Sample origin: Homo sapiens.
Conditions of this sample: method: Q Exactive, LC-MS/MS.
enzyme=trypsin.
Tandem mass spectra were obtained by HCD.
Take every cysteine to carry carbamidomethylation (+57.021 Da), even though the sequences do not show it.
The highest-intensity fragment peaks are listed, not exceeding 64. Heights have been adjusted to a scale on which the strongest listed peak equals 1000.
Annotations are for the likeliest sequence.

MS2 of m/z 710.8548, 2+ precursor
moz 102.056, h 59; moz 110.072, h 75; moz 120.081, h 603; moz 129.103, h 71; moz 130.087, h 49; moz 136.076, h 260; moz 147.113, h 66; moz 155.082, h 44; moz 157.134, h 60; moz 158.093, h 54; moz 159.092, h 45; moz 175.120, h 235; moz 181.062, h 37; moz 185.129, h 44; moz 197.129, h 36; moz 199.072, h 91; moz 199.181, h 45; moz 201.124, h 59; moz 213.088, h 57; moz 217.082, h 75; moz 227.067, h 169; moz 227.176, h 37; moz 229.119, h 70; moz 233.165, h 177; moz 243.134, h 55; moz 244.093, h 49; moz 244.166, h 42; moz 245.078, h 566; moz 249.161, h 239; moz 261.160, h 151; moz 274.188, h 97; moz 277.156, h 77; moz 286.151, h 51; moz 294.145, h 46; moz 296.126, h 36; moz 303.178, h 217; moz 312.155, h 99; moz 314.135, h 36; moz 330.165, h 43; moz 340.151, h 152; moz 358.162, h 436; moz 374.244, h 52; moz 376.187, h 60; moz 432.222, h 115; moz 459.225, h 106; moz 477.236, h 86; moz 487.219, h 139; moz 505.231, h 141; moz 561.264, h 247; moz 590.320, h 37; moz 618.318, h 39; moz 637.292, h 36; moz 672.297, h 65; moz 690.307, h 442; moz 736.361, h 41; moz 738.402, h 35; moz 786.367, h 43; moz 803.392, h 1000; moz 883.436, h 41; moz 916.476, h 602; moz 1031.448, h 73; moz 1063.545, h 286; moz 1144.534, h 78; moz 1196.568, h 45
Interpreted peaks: y1 = 175.12 | y2 = 303.18 | y3 = 432.22 | y4 = 561.26 | y5 = 690.31 | y6 = 803.39 | y7 = 916.48 | y8 = 1063.55 | b2 = 245.08 | b3 = 358.16 | b4 = 505.23 | b5 = 618.32 | y1-NH3 = 158.09 | y2-NH3 = 286.15 | y5-H2O = 672.30 | y6-NH3 = 786.37 | b2-H2O = 227.07 | b3-H2O = 340.15 | b4-H2O = 487.22 | a1 = 102.06 | a2 = 217.08 | a3 = 330.17 | a4 = 477.24 | a5 = 590.32 | internal IL-CO = 199.18 | internal N[Deamidated]L-CO = 201.12 | internal IL = 227.18 | internal N[Deamidated]L = 229.12 | internal LF-CO = 233.17 | internal LE = 243.13 | internal LF = 261.16 | internal LFI = 374.24 | internal N[Deamidated]LF = 376.19 | Imm-F = 120.08
Suggested sequence: EN[Deamidated]LFILEEEQR
Reliability: firm, 99%
Other candidates: -
Modifications: deamidation on N2 | Calculated mass: 1419.6882 Da | Precursor error: +4.8 ppm | Cleavages seen: 9 of 10 | Protein: Formimidoyltransferase-cyclodeaminase (FTCD, O95954) | Observed mass: 1419.695 Da